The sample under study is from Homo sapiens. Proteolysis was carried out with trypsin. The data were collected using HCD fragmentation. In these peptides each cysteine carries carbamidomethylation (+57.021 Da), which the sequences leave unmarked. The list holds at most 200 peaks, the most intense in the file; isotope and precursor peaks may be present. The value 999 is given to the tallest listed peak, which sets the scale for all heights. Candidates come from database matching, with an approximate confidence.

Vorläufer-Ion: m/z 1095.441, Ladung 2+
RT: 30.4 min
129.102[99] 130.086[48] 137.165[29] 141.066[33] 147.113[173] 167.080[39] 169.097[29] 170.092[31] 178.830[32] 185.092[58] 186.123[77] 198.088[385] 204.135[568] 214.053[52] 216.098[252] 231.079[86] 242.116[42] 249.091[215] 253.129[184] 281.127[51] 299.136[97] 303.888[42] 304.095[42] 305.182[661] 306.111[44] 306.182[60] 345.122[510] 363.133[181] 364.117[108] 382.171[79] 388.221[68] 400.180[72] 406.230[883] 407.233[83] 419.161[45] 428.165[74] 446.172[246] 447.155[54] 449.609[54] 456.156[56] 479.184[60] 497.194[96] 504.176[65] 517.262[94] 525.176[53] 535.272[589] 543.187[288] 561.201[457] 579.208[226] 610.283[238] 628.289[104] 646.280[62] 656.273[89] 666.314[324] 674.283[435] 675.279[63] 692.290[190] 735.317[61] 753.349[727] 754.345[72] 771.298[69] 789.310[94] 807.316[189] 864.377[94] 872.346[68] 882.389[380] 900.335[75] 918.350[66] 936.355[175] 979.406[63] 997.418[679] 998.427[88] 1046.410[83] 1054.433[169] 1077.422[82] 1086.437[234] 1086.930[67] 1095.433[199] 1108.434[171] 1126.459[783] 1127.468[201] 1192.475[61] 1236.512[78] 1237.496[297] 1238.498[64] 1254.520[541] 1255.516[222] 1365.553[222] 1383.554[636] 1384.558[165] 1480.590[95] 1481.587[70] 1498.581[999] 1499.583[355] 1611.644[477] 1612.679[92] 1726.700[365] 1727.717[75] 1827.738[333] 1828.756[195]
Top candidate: GGTM(ox)TDLDEQEDESMETTGK (near certain)
Mods: oxidation on M4
Theoretical neutral mass: 2188.8624 Da
Explained intensity: 83%
Protein match: SWI/SNF complex subunit SMARCC2 (SMARCC2, Q8TAQ2)
Order not shown by the fragments: G1-T3
Peak labels: 129.102 (y1-H2O) | 130.086 (y1-NH3) | 147.113 (y1) | 186.123 (y2-H2O) | 198.088 (b3-H2O) | 204.135 (y2) | 216.098 (b3) | 231.079 (internal TM(ox)-H2O) | 249.091 (internal TM(ox)) | 299.136 (b4-CH4SO) | 305.182 (y3) | 306.111 (internal GTM(ox)) | 306.182 (y3 isotope) | 345.122 (b4-H2O) | 363.133 (b4) | 364.117 (internal M(ox)TD) | 388.221 (y4-H2O) | 400.180 (b5-CH4SO) | 406.230 (y4) | 407.233 (y4 isotope) | 446.172 (b5-H2O) | 517.262 (y5-H2O) | 535.272 (y5) | 561.201 (b6-H2O) | 579.208 (b6) | 666.314 (y6) | 674.283 (b7-H2O) | 692.290 (b7) | 753.349 (y7) | 754.345 (y7 isotope) | 789.310 (b8-H2O) | 807.316 (b8) | 864.377 (y8-H2O) | 882.389 (y8) | 918.350 (b9-H2O) | 936.355 (b9) | 979.406 (y9-H2O) | 997.418 (y9) | 998.427 (y9 isotope) | 1046.410 (b10-H2O) | 1086.437 (p-H2O++) | 1086.930 (p-H2O++ isotope) | 1095.433 (p++) | 1108.434 (y10-H2O) | 1126.459 (y10) | 1127.468 (y10 isotope) | 1236.512 (y11-H2O) | 1237.496 (y11-NH3) | 1238.498 (y11-NH3 isotope) | 1254.520 (y11) | 1255.516 (y11 isotope) | 1365.553 (y12-H2O) | 1383.554 (y12) | 1384.558 (y12 isotope) | 1480.590 (y13-H2O) | 1481.587 (y13-H2O isotope) | 1498.581 (y13) | 1499.583 (y13 isotope) | 1726.700 (y15) | 1727.717 (y15 isotope) | 1827.738 (y16) | 1828.756 (y16 isotope)